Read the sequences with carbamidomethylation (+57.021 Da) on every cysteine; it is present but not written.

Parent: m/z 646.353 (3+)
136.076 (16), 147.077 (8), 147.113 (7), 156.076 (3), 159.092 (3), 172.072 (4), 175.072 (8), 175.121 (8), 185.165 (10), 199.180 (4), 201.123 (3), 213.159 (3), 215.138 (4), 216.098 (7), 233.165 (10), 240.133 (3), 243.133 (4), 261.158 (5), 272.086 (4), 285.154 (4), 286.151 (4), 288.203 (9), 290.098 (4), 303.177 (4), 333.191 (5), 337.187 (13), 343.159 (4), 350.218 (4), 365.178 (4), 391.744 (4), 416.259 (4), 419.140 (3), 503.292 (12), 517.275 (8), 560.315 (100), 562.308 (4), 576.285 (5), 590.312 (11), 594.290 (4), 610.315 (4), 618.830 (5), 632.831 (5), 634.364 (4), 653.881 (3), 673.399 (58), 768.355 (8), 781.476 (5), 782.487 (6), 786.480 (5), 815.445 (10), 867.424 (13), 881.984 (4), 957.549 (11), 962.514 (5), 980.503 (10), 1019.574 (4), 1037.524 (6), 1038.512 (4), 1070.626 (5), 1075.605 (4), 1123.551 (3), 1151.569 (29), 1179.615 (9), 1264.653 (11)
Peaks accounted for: 175.121 -> y1, 303.177 -> y2, 416.259 -> y3, 503.292 -> y4, 560.315 -> y5, 673.399 -> y6, 786.480 -> y7, 957.549 -> y9, 1070.626 -> y10, 653.881 -> y12^2+, 175.072 -> b2, 290.098 -> b3, 419.140 -> b4, 768.355 -> b7, 867.424 -> b8, 980.503 -> b9, 1037.524 -> b10, 1151.569 -> b11, 576.285 -> b11^2+, 1264.653 -> b12, 632.831 -> b12^2+, 286.151 -> y2-NH3, 272.086 -> b3-H2O, 147.077 -> a2, 172.072 -> int(GN), 185.165 -> int(VL-CO), 201.123 -> int(SL), 213.159 -> int(VL), 285.154 -> int(LGN), 350.218 -> int(VLH)
Leading candidate: SSDEVLHVLGNILGSLQR (confidence 0.99)
Mods: none | Backbone bonds with an ion: 15 of 17 | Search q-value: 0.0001 | Source protein: Protein rogdi (PSYICH_LOCUS2152, A0A9P0CHS0) | Location: 136-153 | Observed mass: 1936.037 Da

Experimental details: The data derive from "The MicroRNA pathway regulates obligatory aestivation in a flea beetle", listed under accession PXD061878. Taxonomy: Psylliodes chrysocephalus. Recorded for this sample: material: whole body, adult females (pool of 4). Digestion of the proteins employed trypsin. Acquisition: HCD on Q Exactive.